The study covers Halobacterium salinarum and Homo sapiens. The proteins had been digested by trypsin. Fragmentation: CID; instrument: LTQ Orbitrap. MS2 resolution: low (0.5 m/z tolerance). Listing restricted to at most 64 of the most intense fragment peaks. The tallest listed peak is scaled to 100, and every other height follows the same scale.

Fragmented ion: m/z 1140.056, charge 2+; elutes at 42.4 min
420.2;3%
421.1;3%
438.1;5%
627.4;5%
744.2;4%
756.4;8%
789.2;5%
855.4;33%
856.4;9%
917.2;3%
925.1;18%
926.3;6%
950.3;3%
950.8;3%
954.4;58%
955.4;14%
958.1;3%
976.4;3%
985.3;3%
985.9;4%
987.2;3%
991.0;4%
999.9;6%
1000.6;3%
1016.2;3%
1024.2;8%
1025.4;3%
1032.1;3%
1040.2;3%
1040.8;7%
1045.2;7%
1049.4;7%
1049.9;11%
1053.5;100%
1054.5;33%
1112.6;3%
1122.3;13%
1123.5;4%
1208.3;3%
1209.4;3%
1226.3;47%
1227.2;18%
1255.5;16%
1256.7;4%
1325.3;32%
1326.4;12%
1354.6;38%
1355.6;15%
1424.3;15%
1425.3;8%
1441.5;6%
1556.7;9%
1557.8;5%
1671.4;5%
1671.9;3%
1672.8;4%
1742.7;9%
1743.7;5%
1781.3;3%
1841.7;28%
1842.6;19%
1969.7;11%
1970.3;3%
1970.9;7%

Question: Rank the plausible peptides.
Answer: IRDIEEVVVSDVSDDAVQQY - 99%

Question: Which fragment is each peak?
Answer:
- y(3), 438.1
- b(5), 627.4
- b(6), 756.4
- b(7), 855.4
- b(7) M+1, 856.4
- y(8), 925.1
- b(8), 954.4
- b(8) M+1, 955.4
- y(9), 1024.2
- a(9), 1025.4
- b(19)^2, 1049.9
- b(9), 1053.5
- b(9) M+1, 1054.5
- b(10)-H2O or y(10)-NH3, 1122.3
- y(11)-H2O, 1208.3
- y(11), 1226.3
- y(11) M+1, 1227.2
- b(11), 1255.5
- b(11) M+1, 1256.7
- y(12), 1325.3
- y(12) M+1, 1326.4
- b(12), 1354.6
- b(12) M+1, 1355.6
- y(13), 1424.3
- y(13) M+1, 1425.3
- b(13), 1441.5
- b(14), 1556.7
- b(14) M+1, 1557.8
- b(16), 1742.7
- b(16) M+1, 1743.7
- b(17), 1841.7
- b(17) M+1, 1842.6
- b(18), 1969.7